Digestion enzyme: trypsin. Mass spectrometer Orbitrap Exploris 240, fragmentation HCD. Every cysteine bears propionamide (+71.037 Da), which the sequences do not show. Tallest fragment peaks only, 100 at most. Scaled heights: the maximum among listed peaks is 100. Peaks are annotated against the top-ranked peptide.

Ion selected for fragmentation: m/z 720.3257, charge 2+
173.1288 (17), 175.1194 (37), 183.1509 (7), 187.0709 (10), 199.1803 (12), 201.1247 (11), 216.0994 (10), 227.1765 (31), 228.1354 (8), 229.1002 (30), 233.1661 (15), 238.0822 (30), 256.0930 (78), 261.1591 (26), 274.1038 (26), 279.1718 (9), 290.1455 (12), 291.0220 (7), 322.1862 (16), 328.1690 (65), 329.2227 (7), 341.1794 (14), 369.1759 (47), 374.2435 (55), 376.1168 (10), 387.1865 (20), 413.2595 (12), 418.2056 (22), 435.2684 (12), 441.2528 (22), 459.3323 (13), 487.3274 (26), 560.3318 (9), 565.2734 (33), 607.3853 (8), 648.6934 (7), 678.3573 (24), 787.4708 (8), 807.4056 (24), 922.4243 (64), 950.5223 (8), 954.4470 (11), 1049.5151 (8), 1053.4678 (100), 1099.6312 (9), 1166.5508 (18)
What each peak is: 175.1194: y1 +R | 290.1455: y2 +D | 418.2056: y3 +Q | 565.2734: y4 +F | 678.3573: y5 +L | 807.4056: y6 +E | 922.4243: y7 +D | 1053.4678: y8 +M | 1166.5508: y9 +I | 187.0709: b2 +[Formyl]-AS | 274.1038: b3 +S | 387.1865: b4 +I | 256.0930: b3-H2O | 369.1759: b4-H2O | 173.1288: SI-CO internal | 201.1247: SI internal | 233.1661: LF-CO internal | 261.1591: LF internal | 376.1168: MDE internal
Top hit: [Formyl]-ASSIMDELFQDR [probable, 90%]
Mods: formylation on the N-terminus
Theoretical neutral mass: 1438.6398 Da
Error: -2.1 ppm
Share of listed intensity explained: 57%
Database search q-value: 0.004
Precursor neutral mass: 1438.637 Da